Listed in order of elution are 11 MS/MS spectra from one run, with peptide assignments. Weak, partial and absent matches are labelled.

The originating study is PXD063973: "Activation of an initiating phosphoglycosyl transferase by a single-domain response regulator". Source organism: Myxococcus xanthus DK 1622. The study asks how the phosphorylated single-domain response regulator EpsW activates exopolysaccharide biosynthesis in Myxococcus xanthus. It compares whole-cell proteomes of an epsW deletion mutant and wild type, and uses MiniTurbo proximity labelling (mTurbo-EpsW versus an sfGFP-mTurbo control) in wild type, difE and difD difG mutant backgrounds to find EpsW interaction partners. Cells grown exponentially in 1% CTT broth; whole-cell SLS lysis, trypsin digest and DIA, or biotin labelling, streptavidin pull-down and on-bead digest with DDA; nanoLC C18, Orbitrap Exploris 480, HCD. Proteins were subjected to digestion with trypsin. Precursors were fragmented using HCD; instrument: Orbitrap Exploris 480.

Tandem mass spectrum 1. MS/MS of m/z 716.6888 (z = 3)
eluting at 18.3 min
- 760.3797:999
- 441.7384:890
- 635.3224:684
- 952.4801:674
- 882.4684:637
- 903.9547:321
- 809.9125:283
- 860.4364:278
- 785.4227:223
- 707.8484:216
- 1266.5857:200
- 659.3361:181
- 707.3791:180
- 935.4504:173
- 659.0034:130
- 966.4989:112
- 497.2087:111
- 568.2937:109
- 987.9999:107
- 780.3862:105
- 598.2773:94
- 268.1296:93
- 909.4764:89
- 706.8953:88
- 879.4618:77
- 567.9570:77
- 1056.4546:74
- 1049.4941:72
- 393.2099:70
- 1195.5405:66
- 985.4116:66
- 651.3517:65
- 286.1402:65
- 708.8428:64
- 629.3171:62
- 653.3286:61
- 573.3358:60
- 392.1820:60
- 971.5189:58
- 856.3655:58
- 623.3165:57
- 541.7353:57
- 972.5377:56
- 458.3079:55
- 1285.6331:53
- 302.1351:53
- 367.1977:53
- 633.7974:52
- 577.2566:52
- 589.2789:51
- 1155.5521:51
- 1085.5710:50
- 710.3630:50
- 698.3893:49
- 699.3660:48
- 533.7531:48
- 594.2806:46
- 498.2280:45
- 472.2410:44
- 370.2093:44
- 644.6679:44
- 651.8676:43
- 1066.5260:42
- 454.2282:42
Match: LPPKEEGEDAEAPPDDGIIR (prob. 90%)
Formula: C92H146N24O35
Bond coverage: 6 of 19
Precursor neutral mass: 2147.045 Da
Assigned peaks:
458.3079 y4+
573.3358 y5+
785.4227 y7+
393.2099 y7++
882.4684 y8+
441.7384 y8++
533.7531 b10++
1195.5405 b11+
598.2773 b11++
1266.5857 b12+
633.7974 b12++
568.2937 y11-H2O++
367.1977 b7-H2O++
589.2789 b11-H2O++
286.1402 int(DGI)

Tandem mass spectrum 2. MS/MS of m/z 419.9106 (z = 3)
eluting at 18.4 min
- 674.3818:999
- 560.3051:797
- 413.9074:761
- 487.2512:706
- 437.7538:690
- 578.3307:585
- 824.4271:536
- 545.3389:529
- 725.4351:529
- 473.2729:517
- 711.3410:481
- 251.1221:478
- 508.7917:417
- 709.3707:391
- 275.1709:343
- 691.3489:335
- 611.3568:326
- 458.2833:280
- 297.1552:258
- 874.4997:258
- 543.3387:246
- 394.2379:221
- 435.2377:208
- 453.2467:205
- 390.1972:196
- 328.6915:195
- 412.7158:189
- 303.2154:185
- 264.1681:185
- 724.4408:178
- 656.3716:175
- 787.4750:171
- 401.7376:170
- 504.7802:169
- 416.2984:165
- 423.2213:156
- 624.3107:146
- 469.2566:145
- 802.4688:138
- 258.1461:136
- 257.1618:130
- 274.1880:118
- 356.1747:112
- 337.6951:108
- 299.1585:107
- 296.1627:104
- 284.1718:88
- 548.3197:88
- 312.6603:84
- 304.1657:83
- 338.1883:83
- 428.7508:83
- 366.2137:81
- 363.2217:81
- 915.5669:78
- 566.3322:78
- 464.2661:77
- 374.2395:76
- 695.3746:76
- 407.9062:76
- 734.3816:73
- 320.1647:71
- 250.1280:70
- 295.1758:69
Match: QLAASLEEIKR (prob. 99%)
Formula: C54H96N16O18
Bond coverage: 8 of 10
Precursor neutral mass: 1256.710 Da
Assigned peaks:
303.2154 y2+
416.2984 y3+
545.3389 y4+
674.3818 y5+
337.6951 y5++
787.4750 y6+
394.2379 y6++
874.4997 y7+
437.7538 y7++
473.2729 y8++
508.7917 y9++
264.1681 y4-H2O++
656.3716 y5-H2O+
328.6915 y5-H2O++
428.7508 y7-H2O++
464.2661 y8-H2O++
295.1758 b3-H2O+
296.1627 b3-NH3+
366.2137 b4-H2O+
453.2467 b5-H2O+
566.3322 b6-H2O+
695.3746 b7-H2O+
413.9074 parent-H2O+++
Probable co-eluting peptide: TFAIISHPDAGK, charge 3, m/z 419.56; its peaks: y3+ 275.1709, y4+ 390.1972, y5+ 487.2512, y6+ 624.3107, y7+ 711.3410, y8+ 824.4271

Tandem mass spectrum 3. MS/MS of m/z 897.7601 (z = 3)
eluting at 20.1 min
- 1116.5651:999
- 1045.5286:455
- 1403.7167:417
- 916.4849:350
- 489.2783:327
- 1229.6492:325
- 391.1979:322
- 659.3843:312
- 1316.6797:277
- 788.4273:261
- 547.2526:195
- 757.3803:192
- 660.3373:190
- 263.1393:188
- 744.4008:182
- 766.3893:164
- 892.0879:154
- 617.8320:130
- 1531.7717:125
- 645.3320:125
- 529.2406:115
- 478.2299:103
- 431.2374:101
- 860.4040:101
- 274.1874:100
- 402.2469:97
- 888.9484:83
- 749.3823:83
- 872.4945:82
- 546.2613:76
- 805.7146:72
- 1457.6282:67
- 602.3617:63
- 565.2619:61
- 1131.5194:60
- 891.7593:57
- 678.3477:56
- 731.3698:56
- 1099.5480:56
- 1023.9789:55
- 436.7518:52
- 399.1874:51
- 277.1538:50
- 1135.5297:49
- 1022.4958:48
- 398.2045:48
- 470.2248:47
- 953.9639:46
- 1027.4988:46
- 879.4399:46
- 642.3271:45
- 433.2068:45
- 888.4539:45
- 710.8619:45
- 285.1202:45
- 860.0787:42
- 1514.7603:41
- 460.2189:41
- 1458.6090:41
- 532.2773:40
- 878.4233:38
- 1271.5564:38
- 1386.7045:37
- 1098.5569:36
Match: IYEQNHELEDADTNFKVVDAQGR (prob. 99%)
Formula: C115H175N33O42
Bond coverage: 11 of 22
Precursor neutral mass: 2690.258 Da
Assigned peaks:
431.2374 y4+
546.2613 y5+
645.3320 y6+
744.4008 y7+
872.4945 y8+
436.7518 y8++
617.8320 y11++
710.8619 y13++
953.9639 y17++
1022.4958 y18++
805.7146 y21+++
277.1538 b2+
1027.4988 b8+
1271.5564 b10+
1457.6282 b12+
1023.9789 b17++
529.2406 y5-NH3+
1116.5651 y10-NH3+
891.7593 parent-H2O+++
892.0879 parent-NH3+++
Probable co-eluting peptide: YVQSSIAEQEGLSQVR, charge 2, m/z 897.45; its peaks: b2+ 263.1393, y2+ 274.1874, b3+ 391.1979, y3+ 402.2469, b4+ 478.2299, y4+ 489.2783, b5+ 565.2619, y5+ 602.3617, y6+ 659.3843, b6+ 678.3477, b7+ 749.3823, y7+ 788.4273, b8+ 878.4233, y8+ 916.4849, y9+ 1045.5286, b10+ 1135.5297, y11+ 1229.6492, y12+ 1316.6797, y13+ 1403.7167, y14+ 1531.7717

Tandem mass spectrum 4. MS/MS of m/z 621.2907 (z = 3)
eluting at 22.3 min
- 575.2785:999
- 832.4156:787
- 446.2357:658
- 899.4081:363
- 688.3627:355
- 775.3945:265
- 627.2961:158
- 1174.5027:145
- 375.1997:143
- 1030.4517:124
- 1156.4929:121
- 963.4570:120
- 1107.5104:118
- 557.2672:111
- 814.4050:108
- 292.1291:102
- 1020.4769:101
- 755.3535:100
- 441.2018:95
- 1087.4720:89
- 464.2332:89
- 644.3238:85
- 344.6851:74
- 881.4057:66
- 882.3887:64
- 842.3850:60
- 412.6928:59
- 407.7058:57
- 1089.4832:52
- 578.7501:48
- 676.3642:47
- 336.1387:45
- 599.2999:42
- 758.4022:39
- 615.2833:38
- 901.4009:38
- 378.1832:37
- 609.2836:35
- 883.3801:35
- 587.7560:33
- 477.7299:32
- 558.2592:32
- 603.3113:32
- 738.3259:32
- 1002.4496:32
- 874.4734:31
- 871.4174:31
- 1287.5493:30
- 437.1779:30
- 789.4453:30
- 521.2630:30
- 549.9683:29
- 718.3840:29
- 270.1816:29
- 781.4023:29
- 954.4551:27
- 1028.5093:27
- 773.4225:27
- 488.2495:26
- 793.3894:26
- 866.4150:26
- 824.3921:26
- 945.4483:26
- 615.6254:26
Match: KMGFYQSGMGSLEAEAR (prob. 99%)
Formula: C79H124N22O26S2
Bond coverage: 11 of 16
Precursor neutral mass: 1860.850 Da
Assigned peaks:
375.1997 y3+
446.2357 y4+
575.2785 y5+
688.3627 y6+
344.6851 y6++
775.3945 y7+
832.4156 y8+
963.4570 y9+
1020.4769 y10+
1107.5104 y11+
464.2332 b4+
627.2961 b5+
755.3535 b6+
378.1832 b6++
842.3850 b7+
899.4081 b8+
1030.4517 b9+
1087.4720 b10+
1174.5027 b11+
587.7560 b11++
557.2672 y5-H2O+
814.4050 y8-H2O+
407.7058 y8-H2O++
945.4483 y9-H2O+
609.2836 b5-H2O+
738.3259 b6-NH3+
412.6928 b7-H2O++
881.4057 b8-H2O+
882.3887 b8-NH3+
441.2018 b8-H2O++
1156.4929 b11-H2O+
578.7501 b11-H2O++
599.2999 a5+
871.4174 a8+
1002.4496 a9+
615.2833 parent-H2O+++
292.1291 int(YQ)
336.1387 int(MGF)

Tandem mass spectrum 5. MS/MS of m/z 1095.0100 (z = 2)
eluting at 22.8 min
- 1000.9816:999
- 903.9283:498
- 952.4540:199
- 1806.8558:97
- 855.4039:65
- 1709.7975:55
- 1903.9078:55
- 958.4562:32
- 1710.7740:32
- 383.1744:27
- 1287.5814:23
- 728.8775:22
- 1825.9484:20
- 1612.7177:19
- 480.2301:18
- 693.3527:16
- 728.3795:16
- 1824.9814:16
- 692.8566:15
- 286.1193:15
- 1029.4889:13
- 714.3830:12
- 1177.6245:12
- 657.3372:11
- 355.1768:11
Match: GMPPPPPLDEEAPEAESAQAR (prob. 90%)
Formula: C93H145N25O34S
Bond coverage: 7 of 20
Precursor neutral mass: 2188.005 Da
Assigned peaks:
958.4562 y9+
1029.4889 y10+
1287.5814 y12+
1709.7975 y16+
855.4039 y16++
1806.8558 y17+
903.9283 y17++
1903.9078 y18+
952.4540 y18++
1000.9816 y19++
286.1193 b3+
383.1744 b4+
480.2301 b5+
355.1768 a4+

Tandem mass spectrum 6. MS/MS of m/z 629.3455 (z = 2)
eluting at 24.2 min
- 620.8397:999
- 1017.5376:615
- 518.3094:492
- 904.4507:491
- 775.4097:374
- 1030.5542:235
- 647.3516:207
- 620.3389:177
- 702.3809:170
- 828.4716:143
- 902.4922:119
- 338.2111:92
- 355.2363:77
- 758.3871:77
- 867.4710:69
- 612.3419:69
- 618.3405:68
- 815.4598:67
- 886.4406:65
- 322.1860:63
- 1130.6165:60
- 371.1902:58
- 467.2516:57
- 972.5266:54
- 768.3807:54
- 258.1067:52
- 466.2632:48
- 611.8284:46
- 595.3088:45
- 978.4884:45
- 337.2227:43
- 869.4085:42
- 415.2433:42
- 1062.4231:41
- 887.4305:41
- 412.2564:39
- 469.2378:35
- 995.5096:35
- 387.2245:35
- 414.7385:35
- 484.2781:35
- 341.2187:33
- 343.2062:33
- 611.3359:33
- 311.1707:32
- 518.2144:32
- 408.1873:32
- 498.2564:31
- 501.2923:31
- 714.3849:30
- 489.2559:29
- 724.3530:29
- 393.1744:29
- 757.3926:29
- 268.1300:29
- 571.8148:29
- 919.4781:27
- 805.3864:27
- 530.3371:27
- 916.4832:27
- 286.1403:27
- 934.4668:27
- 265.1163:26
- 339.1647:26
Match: QVGASLGDELIR (prob. 90%)
Formula: C53H92N16O19
Bond coverage: 5 of 11
Precursor neutral mass: 1256.676 Da
Assigned peaks:
530.3371 y4+
702.3809 y6+
815.4598 y7+
902.4922 y8+
1030.5542 y10+
268.1300 b3-NH3+
339.1647 b4-NH3+
595.3088 b7-H2O+
620.3389 parent-H2O++
620.8397 parent-NH3++
286.1403 int(LGD)

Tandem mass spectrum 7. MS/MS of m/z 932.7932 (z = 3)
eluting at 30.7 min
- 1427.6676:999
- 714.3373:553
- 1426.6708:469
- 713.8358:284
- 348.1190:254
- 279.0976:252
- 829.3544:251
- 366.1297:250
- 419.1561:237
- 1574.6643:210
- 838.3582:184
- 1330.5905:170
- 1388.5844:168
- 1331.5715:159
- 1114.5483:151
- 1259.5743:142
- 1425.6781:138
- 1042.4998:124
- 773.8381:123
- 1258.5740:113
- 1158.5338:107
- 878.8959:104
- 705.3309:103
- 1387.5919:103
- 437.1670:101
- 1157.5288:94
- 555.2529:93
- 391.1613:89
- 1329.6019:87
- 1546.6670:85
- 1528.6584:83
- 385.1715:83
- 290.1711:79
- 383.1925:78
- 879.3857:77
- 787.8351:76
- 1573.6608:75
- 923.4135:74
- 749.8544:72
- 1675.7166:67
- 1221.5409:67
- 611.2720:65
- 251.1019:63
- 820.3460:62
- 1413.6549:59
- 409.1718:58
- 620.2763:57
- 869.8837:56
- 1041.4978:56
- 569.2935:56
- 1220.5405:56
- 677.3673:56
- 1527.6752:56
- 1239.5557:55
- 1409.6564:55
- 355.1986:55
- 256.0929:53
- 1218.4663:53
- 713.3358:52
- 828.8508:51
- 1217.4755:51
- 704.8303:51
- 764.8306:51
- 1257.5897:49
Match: VSPEGVPYVIDINPNC(+57.02)DLHPSAGFAK (prob. 60%)
Precursor neutral mass: 2795.358 Da
Assigned peaks:
677.3673 y7+
1413.6549 y13+
1527.6752 y14+
1114.5483 y20++
569.2935 b6+
869.8837 y16-NH3++

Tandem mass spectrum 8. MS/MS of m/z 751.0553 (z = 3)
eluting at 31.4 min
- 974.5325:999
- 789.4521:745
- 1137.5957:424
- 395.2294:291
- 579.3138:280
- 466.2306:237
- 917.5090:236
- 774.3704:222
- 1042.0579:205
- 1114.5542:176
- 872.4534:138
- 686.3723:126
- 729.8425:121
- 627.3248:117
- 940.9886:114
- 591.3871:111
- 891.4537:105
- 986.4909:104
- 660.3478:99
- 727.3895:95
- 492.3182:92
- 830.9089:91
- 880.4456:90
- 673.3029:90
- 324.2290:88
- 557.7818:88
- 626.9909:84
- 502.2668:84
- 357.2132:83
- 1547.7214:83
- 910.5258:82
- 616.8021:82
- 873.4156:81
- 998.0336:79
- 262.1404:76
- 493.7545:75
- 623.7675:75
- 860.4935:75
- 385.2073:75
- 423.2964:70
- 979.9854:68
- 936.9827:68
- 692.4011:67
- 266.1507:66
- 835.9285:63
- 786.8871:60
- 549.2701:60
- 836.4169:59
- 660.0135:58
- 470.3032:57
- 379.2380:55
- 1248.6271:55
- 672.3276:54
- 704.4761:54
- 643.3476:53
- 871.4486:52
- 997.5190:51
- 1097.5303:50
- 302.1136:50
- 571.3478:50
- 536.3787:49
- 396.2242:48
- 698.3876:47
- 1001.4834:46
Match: IKDITDWNQYGGAPILGFDK (prob. 90%)
Formula: C104H155N25O31
Bond coverage: 15 of 19
Precursor neutral mass: 2250.144 Da
Assigned peaks:
262.1404 y2+
466.2306 y4+
579.3138 y5+
692.4011 y6+
789.4521 y7+
395.2294 y7++
860.4935 y8+
917.5090 y9+
974.5325 y10+
1137.5957 y11+
357.2132 b3+
470.3032 b4+
571.3478 b5+
686.3723 b6+
872.4534 b7+
986.4909 b8+
493.7545 b8++
1114.5542 b9+
557.7818 b9++
1248.6271 y12-NH3+
1097.5303 b9-NH3+
549.2701 b9-NH3++
302.1136 int(DW)
324.2290 int(PIL)
643.3476 int(PILGFD)

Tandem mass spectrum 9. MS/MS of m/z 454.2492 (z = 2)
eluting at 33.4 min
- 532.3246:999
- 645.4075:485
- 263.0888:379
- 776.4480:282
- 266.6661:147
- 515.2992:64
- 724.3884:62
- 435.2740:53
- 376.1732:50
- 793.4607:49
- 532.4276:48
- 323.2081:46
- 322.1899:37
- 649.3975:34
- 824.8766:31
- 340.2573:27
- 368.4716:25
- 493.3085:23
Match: MMLPLFR (prob. 99%)
Formula: C42H70N10O8S2
Bond coverage: 5 of 6
Precursor neutral mass: 906.484 Da
Assigned peaks:
322.1899 y2+
435.2740 y3+
532.3246 y4+
266.6661 y4++
645.4075 y5+
323.2081 y5++
776.4480 y6+
263.0888 b2+
376.1732 b3+
515.2992 y4-NH3+

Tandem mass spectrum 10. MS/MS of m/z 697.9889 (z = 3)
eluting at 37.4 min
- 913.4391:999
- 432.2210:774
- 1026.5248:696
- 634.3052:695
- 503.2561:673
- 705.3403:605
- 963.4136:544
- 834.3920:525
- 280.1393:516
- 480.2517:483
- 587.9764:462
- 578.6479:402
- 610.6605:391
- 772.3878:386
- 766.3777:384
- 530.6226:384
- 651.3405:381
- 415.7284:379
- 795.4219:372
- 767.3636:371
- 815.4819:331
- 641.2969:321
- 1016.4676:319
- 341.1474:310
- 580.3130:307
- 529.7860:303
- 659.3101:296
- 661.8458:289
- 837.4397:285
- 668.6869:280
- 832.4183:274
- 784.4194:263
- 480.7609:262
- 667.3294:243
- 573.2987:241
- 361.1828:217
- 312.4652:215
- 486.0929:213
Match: SAAASEAALEDLEEAMAAADR (prob. 99%)
Formula: C84H138N24O36S
Bond coverage: 10 of 20
Precursor neutral mass: 2090.945 Da
Assigned peaks:
361.1828 y3+
432.2210 y4+
503.2561 y5+
634.3052 y6+
705.3403 y7+
834.3920 y8+
963.4136 y9+
659.3101 b8+
772.3878 b9+
1016.4676 b11+
641.2969 b8-H2O+

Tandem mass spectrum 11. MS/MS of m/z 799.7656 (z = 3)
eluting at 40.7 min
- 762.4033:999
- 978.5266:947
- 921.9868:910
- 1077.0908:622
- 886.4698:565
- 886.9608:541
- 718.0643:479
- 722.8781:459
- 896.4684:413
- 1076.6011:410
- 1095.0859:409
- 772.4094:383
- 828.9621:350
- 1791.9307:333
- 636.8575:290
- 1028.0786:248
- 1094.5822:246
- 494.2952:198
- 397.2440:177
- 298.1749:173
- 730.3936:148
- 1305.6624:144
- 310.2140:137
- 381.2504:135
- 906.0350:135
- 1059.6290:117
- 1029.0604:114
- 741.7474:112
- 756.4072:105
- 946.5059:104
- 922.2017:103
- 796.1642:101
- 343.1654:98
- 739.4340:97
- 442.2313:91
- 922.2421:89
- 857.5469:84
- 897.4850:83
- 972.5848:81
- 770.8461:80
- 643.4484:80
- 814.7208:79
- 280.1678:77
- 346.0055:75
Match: SSAPVLADLVGDGVESAVSQALRR (prob. 90%)
Formula: C101H173N31O36
Bond coverage: 11 of 23
Precursor neutral mass: 2396.275 Da
Assigned peaks:
494.2952 y9++
636.8575 y12++
722.8781 y14++
772.4094 y15++
828.9621 y16++
886.4698 y17++
921.9868 y18++
978.5266 y19++
1028.0786 y20++
1076.6011 y21++
718.0643 y21+++
741.7474 y22+++
343.1654 b4+
442.2313 b5+
310.2140 int(PVL)
381.2504 int(APVL)